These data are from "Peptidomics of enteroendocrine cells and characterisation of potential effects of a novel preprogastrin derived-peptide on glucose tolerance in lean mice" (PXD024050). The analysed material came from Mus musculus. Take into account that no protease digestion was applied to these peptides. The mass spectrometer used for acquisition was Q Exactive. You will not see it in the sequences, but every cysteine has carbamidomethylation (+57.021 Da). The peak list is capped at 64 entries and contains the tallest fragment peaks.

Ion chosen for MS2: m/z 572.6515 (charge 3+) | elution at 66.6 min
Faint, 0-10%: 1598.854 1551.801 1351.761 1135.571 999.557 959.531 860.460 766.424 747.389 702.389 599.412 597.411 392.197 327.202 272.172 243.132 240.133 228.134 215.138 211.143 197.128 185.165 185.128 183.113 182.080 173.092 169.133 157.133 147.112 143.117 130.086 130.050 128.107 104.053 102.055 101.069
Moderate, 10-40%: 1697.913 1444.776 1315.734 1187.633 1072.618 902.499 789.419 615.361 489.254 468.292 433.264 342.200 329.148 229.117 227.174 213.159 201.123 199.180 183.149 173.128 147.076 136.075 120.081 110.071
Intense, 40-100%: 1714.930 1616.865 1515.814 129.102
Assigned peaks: y1 (147.112); y7 (860.460); y8 (959.531); y9 (1072.618); y10 (1187.633); y11 (1315.734); y12 (1444.776); y13 (1515.814); y14 (1616.865); b2 (201.123); b12 (1351.761); y1-H2O (129.102); y1-NH3 (130.086); y14-H2O (1598.854); b2-H2O (183.113); b14-H2O (1551.801); a2 (173.128); imm(E) (102.055); imm(M) (104.053)
Plausible peptides: {"VTAEKDIVLRPEMSK": "confident, 99%"}
Elemental formula: C74H130N20O24S
Theoretical neutral mass: 1714.9288 Da
Mass error: +2.3 ppm
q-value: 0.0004
Taxon: Mus musculus
Residues the ladder does not order: L9-E12, M13-S14